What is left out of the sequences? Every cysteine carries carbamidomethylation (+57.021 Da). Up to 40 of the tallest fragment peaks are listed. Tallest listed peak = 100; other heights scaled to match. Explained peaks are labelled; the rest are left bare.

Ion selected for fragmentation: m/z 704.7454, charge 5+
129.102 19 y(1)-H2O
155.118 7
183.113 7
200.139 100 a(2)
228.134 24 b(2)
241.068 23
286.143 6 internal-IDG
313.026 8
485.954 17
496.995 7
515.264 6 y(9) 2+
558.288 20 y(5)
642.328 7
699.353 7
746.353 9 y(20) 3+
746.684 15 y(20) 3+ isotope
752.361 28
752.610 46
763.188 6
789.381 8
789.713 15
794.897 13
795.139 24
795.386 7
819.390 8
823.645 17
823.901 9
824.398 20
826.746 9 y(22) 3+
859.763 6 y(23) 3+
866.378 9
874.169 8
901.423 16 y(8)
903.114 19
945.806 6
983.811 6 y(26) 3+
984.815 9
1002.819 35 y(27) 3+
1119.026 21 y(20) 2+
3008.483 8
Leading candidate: NIDGIGDQEVIKPENGEHQDSTLKEDVPEQGK via the M+1 peak (prob. 0.90)
Modified residues: none
Intensity explained: 46%
Stretches of unproven order: N1-I2, D3-I5, D7-E9, I11-K12, P13-L23, E25-V27, P28-K32

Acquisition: Biological source: Homo sapiens. The protease used was trypsin. Ions fragmented via HCD.